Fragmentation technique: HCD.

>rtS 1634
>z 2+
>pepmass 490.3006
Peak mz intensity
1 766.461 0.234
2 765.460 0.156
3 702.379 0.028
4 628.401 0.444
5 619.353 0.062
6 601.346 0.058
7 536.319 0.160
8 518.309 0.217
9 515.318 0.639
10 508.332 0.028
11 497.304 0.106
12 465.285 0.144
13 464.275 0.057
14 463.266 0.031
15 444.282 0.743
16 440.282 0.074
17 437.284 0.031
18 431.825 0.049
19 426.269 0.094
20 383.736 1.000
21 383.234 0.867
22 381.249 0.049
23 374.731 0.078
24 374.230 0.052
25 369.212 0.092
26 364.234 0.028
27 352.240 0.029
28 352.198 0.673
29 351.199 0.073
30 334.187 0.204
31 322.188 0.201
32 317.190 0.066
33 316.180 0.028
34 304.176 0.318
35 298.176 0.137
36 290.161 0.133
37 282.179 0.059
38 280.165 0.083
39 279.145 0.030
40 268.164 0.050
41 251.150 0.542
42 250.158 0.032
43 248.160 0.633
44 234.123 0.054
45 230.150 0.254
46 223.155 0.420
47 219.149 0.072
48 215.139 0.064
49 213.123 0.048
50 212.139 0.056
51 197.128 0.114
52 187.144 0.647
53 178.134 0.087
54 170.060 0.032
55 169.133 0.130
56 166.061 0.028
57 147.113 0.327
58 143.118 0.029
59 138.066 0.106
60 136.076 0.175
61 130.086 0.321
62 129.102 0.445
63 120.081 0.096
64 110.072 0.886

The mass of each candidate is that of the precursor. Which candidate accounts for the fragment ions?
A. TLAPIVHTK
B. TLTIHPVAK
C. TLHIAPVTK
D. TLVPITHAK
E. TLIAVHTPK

C. Series b and y, matched ions: 5 for A, 4 for B, 12 for C, 4 for D and 4 for E.

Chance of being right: 99%
Peak labels: immonium H (110.07), y7 2+ (383.23), y4 (444.28), b3 (352.20), a2 (187.14), y5 (515.32), y2 (248.16), int LH (251.15), y1-H2O (129.10), y6 (628.40), int LH-CO (223.16), y1 (147.11), y1-NH3 (130.09), y2-H2O (230.15), b5-H2O (518.31), b3-H2O (334.19), int HIA (322.19), b5 (536.32), y7 (765.46), b4 (465.29), int PVT (298.18), b2-H2O (197.13), y5-H2O (497.30), y4-H2O (426.27), int APVT (369.21), int PVT-H2O (280.17), b6 2+ (317.19), b2 (215.14), int IAP (282.18), y7-H2O 2+ (374.23), int APV (268.16), int IAPV (381.25), a4 (437.28), int LHI (364.23)